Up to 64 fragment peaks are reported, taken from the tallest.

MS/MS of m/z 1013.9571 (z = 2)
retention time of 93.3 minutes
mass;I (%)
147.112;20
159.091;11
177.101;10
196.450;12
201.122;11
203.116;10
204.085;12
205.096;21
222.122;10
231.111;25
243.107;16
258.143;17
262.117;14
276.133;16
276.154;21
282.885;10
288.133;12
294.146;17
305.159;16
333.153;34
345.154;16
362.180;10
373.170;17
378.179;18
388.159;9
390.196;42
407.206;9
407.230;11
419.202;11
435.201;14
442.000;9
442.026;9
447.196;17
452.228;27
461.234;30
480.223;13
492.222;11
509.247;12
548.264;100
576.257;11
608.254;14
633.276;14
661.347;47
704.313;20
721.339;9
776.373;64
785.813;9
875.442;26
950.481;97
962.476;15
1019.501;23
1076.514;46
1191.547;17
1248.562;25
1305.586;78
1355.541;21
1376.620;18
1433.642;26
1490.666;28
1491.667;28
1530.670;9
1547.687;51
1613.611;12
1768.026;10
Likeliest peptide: NFAFVHMSNSDEAMDAIK
Reliability: 0.60
Other possibilities: something unlisted [0.40]
Neutral mass: 2025.900 Da
Peak labels: 147.112: y1, 262.117: b2, 305.159: a3, 333.153: b3, 452.228: a4, 480.223: b4, 1547.687: y14

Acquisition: The sample was taken from Sparus aurata. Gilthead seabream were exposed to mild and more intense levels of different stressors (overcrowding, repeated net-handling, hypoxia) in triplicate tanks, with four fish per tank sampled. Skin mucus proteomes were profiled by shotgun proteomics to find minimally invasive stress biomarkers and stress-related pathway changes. Recorded for this sample: material: skin mucus; treatment: hypoxia. Proteolysis: trypsin. Data acquired on Q Exactive.